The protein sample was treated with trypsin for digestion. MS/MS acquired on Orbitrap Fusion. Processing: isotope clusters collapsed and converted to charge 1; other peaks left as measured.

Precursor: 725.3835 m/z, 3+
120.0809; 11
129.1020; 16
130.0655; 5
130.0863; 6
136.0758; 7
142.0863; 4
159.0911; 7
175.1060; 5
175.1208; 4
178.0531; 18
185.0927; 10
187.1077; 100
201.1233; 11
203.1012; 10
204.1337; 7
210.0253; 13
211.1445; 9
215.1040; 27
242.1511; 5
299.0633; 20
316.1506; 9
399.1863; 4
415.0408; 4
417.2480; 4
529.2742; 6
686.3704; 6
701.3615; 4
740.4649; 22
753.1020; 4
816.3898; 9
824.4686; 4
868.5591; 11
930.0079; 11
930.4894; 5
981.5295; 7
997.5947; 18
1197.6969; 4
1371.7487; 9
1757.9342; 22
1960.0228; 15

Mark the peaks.
  175.12 y1
  417.25 y3
  740.46 y6
  868.56 y7
  997.59 y8
  1197.70 y10
  1371.75 y11
  1757.93 y15
  930.01 y16++
  1960.02 y17
  215.10 b2
  316.15 b3
  399.19 b4-H2O
  187.11 a2
  175.11 int TT-CO
  185.09 int TT-H2O
  201.12 int VT
  203.10 int TT
  211.14 int PI

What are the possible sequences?
DVTTGDTLC(pam)SIEKPIILER
Posterior probability: 0.85

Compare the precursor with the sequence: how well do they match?
theoretical_mz=725.3840; error=-0.6 ppm.